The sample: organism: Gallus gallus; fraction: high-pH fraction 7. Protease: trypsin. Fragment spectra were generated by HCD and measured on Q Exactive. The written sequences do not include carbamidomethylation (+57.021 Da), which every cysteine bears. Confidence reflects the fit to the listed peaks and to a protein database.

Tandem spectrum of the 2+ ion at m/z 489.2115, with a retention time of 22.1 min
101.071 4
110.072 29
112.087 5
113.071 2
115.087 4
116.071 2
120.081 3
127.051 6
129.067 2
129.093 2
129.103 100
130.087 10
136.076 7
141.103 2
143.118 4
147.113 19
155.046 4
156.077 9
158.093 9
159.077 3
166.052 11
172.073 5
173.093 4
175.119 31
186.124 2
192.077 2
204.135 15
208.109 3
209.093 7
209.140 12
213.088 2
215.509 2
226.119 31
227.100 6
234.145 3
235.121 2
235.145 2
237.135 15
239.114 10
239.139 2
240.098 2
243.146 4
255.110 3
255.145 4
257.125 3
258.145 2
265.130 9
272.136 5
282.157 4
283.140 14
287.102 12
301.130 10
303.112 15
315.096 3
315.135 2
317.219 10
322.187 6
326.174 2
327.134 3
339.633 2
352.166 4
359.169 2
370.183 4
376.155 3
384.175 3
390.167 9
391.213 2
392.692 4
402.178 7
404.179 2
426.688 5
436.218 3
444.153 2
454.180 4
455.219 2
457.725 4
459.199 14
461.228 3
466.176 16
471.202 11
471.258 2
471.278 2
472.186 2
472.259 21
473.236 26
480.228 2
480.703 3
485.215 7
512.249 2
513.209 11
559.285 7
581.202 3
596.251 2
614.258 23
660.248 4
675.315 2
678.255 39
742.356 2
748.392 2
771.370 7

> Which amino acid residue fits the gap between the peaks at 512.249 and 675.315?
For a gap of 163.066, the match is tyrosine (Y), with residue mass 163.063.

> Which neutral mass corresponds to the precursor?
With 1.00728 as the proton mass, (m/z − 1.00728) × 2 = 976.408 Da.

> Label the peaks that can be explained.
y5 (678.255); H immonium (110.072); y5-CH4SO (614.258); y3 (466.176); y2 (303.112); b3-NH3 (283.140); y1 (166.052); int(PDYH) (513.209); y2-CH4SO (239.114); Y immonium (136.076); y3-CH4SO (402.178); b2 (172.073); y5-H2O (660.248); b2-NH3 (155.046); b3-H2O (282.157); y4 (581.202); precursor-NH3(2+) (480.703); b6 (675.315); b5 (512.249); y6-CH4SO (742.356); y5(2+) (339.633)

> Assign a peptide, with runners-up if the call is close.
GNKPDYHM[+15.9949], secure, 99%

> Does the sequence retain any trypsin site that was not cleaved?
The peptide contains none.

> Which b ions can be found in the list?
b2, b5 and b6.

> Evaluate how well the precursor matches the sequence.
Referenced to the computed m/z of 489.2109, the error is +1.2 ppm.